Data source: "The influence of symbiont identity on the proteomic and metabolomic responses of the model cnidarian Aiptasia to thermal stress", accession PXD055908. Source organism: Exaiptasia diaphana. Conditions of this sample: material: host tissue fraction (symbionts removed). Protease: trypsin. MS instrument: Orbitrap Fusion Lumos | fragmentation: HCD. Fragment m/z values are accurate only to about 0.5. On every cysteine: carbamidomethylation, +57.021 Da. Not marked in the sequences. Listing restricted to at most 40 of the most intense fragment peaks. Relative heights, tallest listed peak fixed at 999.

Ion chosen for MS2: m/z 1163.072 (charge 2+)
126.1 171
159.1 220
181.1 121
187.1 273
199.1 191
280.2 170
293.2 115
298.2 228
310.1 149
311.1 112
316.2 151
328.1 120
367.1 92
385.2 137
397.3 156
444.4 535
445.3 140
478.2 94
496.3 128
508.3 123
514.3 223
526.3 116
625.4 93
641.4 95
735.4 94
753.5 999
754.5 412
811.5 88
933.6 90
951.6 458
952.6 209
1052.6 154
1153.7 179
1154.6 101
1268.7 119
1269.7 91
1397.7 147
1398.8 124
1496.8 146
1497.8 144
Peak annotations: y4 444.4; y7 753.5; y9 951.6; y10 1052.6; y11 1153.7; y12 1268.7; y13 1397.7; y14 1496.8; b2 187.1; b3 316.2; y7-H2O 735.4; y9-H2O 933.6; b3-H2O 298.2; b4-H2O 385.2; b5-H2O 514.3; b8-H2O 811.5; a2 159.1; y4 iso1 445.3; y7 iso1 754.5; y9 iso1 952.6; y11 iso1 1154.6; y12 iso1 1269.7; y13 iso1 1398.8; y14 iso1 1497.8
Proposed peptides:
1) SVESEPTVVEDTTPTPPDPVTK (prob. 0.90)
Elemental formula: C100H161N23O40 | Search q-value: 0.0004 | From protein: PDZ domain-containing protein (A0A913X7D8) | Neutral mass: 2324.129 Da | Residues the ladder does not order: S1-V2, S4-V8, P14-T15, P16-D18, P19-K22